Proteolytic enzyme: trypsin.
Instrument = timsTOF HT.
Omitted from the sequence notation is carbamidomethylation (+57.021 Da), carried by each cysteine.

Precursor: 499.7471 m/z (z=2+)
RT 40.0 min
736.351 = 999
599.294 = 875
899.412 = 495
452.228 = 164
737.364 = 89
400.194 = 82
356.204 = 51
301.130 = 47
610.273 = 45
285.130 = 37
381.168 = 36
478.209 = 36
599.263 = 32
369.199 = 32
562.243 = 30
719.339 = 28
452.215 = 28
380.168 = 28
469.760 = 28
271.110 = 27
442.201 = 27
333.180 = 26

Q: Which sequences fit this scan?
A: VYHFNYR
Assignment confidence: 0.95

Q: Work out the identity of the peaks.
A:
736.351 y5
599.294 y4
899.412 y6
452.228 y3
400.194 b3
301.130 int YH
562.243 int YHFN
719.339 y5-NH3

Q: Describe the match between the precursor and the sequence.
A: Calculated m/z: 499.7458; error: +2.6 ppm.